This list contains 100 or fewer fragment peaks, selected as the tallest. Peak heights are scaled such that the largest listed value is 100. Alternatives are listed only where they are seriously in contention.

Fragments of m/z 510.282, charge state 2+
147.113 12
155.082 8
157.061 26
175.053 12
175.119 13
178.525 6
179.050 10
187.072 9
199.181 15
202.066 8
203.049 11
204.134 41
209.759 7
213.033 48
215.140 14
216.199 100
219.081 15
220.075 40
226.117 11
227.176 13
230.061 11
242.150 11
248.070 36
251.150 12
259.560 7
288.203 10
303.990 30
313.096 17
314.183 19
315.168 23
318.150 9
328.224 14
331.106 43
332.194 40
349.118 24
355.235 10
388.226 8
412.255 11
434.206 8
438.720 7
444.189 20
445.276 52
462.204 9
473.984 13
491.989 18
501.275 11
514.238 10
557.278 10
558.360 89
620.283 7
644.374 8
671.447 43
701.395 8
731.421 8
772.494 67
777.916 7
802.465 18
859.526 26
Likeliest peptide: C[+57.0215]STILIQGK
Probability: 99%
PTMs: carbamidomethylation on C1 | Formula: C43H78N12O14S | Explained intensity: 60% | Backbone bonds with an ion: 8 of 8 | Observed mass: 1018.549 Da | Order not fixed by the main ion series: none
Peaks accounted for:
147.113 → y1
204.134 → y2
332.194 → y3
445.276 → y4
558.360 → y5
671.447 → y6
772.494 → y7
859.526 → y8
248.070 → b2
349.118 → b3
462.204 → b4
314.183 → y3-H2O
315.168 → y3-NH3
230.061 → b2-H2O
331.106 → b3-H2O
444.189 → b4-H2O
557.278 → b5-H2O
220.075 → a2
434.206 → a4
501.275 → precursor-H2O^2
199.181 → internal-IL-CO
215.140 → internal-TI
227.176 → internal-IL
242.150 → internal-IQ
328.224 → internal-TIL
355.235 → internal-LIQ
412.255 → internal-LIQG

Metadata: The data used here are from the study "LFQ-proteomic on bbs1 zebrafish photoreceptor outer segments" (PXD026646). The sample derives from Danio rerio. Sample conditions: material: photoreceptor outer segments (retina); genotype: bbs1 knockout; time: adult, 5 months; extract: sucrose gradient enriched outer segments. Protein digestion was performed with trypsin. MS/MS on Q Exactive HF, fragmentation by HCD.